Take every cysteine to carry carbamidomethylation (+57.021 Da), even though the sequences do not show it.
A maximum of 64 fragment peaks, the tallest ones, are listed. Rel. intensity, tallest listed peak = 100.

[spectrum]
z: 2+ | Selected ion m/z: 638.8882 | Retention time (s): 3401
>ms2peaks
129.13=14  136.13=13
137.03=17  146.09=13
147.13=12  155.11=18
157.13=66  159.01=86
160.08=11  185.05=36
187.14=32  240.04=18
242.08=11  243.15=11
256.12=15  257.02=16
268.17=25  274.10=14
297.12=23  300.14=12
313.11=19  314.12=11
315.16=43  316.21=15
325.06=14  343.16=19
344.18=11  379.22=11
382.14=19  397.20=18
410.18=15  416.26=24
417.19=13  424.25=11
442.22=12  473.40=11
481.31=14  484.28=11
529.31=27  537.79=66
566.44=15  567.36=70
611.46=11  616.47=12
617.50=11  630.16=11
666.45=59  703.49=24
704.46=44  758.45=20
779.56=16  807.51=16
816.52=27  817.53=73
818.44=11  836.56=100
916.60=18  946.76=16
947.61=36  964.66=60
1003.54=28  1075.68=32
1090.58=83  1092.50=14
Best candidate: ALQQGLVGLELK(+8.01) [99%]
Chemical formula: C51[13C]6H101N13[15N]2O17
Theoretical neutral mass: 1275.7642 Da
Error: -1.8 ppm
Explained intensity: 36%
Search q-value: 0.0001
Source protein: Epiplakin (EPPK1, P58107)
Protein positions: 98-109
Residues whose order the peaks leave open: A1-L2, G8-L9
Assignments: 155.11 -> y1, 268.17 -> y2, 397.20 -> y3, 567.36 -> y5, 666.45 -> y6, 779.56 -> y7, 836.56 -> y8, 964.66 -> y9, 185.05 -> b2, 313.11 -> b3, 611.46 -> b6, 137.03 -> y1-H2O, 379.22 -> y3-H2O, 947.61 -> y9-NH3, 424.25 -> b4-NH3, 481.31 -> b5-NH3, 157.13 -> a2, 630.16 -> p-H2O++

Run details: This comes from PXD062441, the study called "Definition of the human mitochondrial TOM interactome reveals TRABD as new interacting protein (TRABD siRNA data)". Sample from Homo sapiens. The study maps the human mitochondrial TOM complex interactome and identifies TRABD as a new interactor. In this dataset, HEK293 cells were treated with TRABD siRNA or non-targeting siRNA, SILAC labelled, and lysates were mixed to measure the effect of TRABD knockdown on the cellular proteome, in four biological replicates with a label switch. Experimental condition: strain: HEK293 Flp-In T-REx; material: whole cell lysate; medium: SILAC DMEM high glucose with 10% dialyzed FBS; time: 72 h after siRNA transfection; silac mix: TRABD siRNA versus non-targeting siRNA. The protein sample was treated with trypsin for digestion. These are HCD spectra acquired on Orbitrap Ascend. Fragments were measured at unit resolution, so match them within 0.5 m/z.